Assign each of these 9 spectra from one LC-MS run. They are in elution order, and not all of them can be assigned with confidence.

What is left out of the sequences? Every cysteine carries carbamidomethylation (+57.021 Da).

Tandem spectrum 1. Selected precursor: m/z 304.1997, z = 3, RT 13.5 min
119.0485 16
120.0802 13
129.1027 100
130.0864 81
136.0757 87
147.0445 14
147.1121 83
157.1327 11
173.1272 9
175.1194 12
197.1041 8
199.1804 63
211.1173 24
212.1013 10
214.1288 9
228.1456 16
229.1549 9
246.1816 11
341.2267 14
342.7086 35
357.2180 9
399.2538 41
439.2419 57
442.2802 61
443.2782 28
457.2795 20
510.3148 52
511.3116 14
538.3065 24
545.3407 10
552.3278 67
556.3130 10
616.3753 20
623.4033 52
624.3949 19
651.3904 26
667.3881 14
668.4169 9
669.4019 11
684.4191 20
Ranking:
1. LLARPNVK [very strong, 99%]
Marked peaks: y1 at 147.11; y2 at 246.18; y4 at 457.28; y6 at 684.42; y6²⁺ at 342.71; y7²⁺ at 399.25; y1-H2O at 129.10; y1-NH3 at 130.09; y2-NH3 at 229.15; y6-NH3 at 667.39; a2 at 199.18; internal-ARPN at 439.24

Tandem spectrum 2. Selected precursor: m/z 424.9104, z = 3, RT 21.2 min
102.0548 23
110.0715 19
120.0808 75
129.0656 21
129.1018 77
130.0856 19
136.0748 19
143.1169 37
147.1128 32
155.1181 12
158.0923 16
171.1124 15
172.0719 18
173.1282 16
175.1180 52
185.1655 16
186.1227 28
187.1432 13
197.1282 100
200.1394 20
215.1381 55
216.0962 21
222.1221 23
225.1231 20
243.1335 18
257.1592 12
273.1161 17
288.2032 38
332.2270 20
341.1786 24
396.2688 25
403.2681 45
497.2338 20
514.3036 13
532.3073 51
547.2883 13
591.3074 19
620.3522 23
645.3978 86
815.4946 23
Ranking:
1. ELTNGILEAGKK [very strong, 99%]
Marked peaks: y1 at 147.11; y3 at 332.23; y4 at 403.27; y5 at 532.31; y6 at 645.40; y8 at 815.49; b2 at 243.13; y1-H2O at 129.10; y1-NH3 at 130.09; y5-H2O at 514.30; b2-H2O at 225.12; b5-H2O at 497.23; a1 at 102.05; a2 at 215.14; internal-AGK at 257.16

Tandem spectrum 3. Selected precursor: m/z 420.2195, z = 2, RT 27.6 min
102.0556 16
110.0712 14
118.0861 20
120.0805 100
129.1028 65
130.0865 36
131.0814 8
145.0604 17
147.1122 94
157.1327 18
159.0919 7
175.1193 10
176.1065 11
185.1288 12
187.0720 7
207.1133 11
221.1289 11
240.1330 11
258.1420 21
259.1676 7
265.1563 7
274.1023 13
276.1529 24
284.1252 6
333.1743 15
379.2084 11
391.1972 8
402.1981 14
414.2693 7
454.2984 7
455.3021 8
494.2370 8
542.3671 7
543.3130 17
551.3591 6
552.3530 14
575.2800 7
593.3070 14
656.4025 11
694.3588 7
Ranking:
1. FKDPSFV [moderate, 75%]
Marked peaks: y1 at 118.09; y2 at 265.16; b3 at 391.20; b5 at 575.28; imm(F) at 120.08

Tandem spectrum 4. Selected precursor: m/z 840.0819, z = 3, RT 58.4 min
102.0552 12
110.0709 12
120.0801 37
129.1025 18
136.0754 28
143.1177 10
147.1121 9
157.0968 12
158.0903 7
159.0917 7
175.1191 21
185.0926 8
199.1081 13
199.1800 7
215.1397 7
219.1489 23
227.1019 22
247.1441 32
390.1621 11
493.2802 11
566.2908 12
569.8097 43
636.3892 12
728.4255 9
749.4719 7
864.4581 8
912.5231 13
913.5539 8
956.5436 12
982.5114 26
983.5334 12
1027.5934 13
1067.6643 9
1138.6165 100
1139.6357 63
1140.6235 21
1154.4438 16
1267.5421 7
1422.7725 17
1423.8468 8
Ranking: unassigned

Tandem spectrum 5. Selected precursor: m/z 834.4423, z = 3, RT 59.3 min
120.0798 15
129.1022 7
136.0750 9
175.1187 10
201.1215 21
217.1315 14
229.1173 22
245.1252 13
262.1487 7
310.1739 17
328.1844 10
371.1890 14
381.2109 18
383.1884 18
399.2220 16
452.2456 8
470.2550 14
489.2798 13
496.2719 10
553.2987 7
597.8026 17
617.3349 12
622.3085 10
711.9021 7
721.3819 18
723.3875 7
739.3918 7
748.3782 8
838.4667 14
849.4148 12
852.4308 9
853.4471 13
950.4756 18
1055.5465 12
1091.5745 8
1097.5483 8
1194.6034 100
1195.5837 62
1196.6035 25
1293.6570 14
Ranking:
1. EVVAAPGVELGSVVPFTTMQGAVSR [very strong, 99%]
Marked peaks: y1 at 175.12; y2 at 262.15; y5 at 489.28; y6 at 617.33; y7 at 748.38; y8 at 849.41; y9 at 950.48; y10 at 1097.55; y11 at 1194.60; y11²⁺ at 597.80; y12 at 1293.66; b2 at 229.12; b3 at 328.18; b4 at 399.22; b5 at 470.26; b9 at 852.43; y2-NH3 at 245.13; b3-H2O at 310.17; b4-H2O at 381.21; b5-H2O at 452.25; b12-H2O at 1091.57; a2 at 201.12; internal-PGVE at 383.19; internal-PGVEL at 496.27; internal-PGVELG at 553.30; imm(F) at 120.08

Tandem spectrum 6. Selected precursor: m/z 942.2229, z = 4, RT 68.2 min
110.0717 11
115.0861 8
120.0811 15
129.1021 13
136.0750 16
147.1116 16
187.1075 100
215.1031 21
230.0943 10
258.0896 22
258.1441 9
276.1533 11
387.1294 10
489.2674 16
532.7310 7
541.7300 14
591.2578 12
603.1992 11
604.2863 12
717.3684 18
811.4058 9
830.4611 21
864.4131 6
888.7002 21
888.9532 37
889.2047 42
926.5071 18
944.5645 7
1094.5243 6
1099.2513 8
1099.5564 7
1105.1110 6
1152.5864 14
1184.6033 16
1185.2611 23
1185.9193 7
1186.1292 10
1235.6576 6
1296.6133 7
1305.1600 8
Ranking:
1. DVPCETDQLTHVYTFILRPDATYSILIDNVEK [strong, 90%]
Marked peaks: y1 at 147.11; y2 at 276.15; y4 at 489.27; y5 at 604.29; y6 at 717.37; y7 at 830.46; y20²⁺ at 1186.13; y21²⁺ at 1235.66; y30³⁺ at 1184.60; y30⁴⁺ at 888.70; b2 at 215.10; y1-H2O at 129.10; y2-H2O at 258.14; y8-NH3 at 926.51; a2 at 187.11; internal-PC-CO at 230.09; internal-PC at 258.09; internal-PCE at 387.13; imm(H) at 110.07; imm(F) at 120.08; imm(Y) at 136.08; y30⁴⁺+i at 888.95; y30⁴⁺+2i at 889.20

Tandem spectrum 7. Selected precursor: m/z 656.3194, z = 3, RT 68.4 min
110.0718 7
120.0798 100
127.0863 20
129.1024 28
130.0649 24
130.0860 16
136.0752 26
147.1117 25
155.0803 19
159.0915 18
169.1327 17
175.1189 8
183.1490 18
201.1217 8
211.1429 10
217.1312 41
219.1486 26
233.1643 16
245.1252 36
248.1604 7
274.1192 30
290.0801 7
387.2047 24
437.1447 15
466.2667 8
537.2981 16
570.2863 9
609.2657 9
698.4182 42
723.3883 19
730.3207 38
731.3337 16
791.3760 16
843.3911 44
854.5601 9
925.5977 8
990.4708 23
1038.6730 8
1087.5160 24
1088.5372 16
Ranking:
1. VFTM(+15.99)NLSAPFICEFFK [strong, 90%]
Marked peaks: y1 at 147.11; y4 at 570.29; y5 at 730.32; y6 at 843.39; y7 at 990.47; y8 at 1087.52; b5 at 609.27; y1-H2O at 129.10; y1-NH3 at 130.09; b7-H2O at 791.38; a2 at 219.15; internal-CEF at 437.14; imm(F) at 120.08

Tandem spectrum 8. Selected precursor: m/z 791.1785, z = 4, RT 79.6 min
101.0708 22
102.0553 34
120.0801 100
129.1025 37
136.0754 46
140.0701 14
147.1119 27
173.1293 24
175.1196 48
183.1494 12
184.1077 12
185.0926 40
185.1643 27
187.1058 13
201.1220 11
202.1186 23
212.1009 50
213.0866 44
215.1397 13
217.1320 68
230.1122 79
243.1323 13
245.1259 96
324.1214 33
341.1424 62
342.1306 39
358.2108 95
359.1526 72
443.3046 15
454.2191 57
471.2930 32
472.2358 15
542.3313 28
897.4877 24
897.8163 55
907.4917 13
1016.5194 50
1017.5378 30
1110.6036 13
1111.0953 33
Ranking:
1. QTELPFLLAVEDVFSITGRGTVATGRVER [weak, 60%]
Marked peaks: y1 at 175.12; y3²⁺ at 202.12; y21²⁺ at 1110.60; y25³⁺ at 897.49; b2 at 230.11; b3 at 359.15; b4 at 472.24; y19-H2O²⁺ at 1016.52; b2-H2O at 212.10; b2-NH3 at 213.09; b3-H2O at 341.14; b3-NH3 at 342.13; b4-H2O at 454.22; a1 at 101.07; internal-SI-CO at 173.13; internal-SI at 201.12; internal-IT at 215.14; internal-PF-CO at 217.13; internal-EL at 243.13; internal-PF at 245.13; internal-LPF at 358.21; internal-LPFL at 471.29; internal-PFLLA at 542.33; imm(E) at 102.06; imm(F) at 120.08; y25³⁺+i at 897.82

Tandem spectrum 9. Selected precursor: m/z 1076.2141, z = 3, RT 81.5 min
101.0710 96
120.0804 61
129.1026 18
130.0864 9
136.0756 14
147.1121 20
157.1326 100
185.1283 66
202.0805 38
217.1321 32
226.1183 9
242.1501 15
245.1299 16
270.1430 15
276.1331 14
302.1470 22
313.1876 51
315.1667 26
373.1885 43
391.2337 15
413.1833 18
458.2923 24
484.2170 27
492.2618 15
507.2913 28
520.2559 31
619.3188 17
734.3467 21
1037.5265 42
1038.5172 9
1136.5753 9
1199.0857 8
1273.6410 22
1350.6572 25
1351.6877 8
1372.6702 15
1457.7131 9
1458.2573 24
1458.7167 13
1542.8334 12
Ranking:
1. AIQPFGAFVDFGAFTDGLVHVSQLSDNFVK [strong, 90%]
Marked peaks: y1 at 147.11; y4 at 507.29; y9 at 1037.53; y10 at 1136.58; y11 at 1273.64; y14 at 1542.83; y27²⁺ at 1457.71; b2 at 185.13; b3 at 313.19; y1-H2O at 129.10; y1-NH3 at 130.09; b26-H2O²⁺ at 1351.69; a2 at 157.13; internal-PF-CO at 217.13; internal-QP at 226.12; internal-IQ at 242.15; internal-PF at 245.13; internal-FGA at 276.13; internal-PFG at 302.15; internal-VSQ at 315.17; internal-QPF at 373.19; internal-PFGAF at 520.26; internal-PFGAFV at 619.32; imm(Q) at 101.07; imm(F) at 120.08

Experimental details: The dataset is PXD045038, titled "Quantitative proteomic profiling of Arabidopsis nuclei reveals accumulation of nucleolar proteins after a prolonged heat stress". The sample was sourced from Arabidopsis thaliana. The study asks how heat stress changes the nuclear proteome of Arabidopsis seedlings. Nuclei were isolated from 15-day-old Col-0 seedlings at 22 °C, after 37 °C for 4 h or 24 h, and after 24 h recovery at 22 °C, with three biological replicates each, and analysed by label-free quantification. Recorded for this sample: strain: Col-0; material: seedling nuclei; time: 15-day-old seedlings; medium: MS medium with 1% sucrose; extract: nuclear protein extract. Enzymatic digestion was performed using trypsin. Spectra from Q Exactive Plus.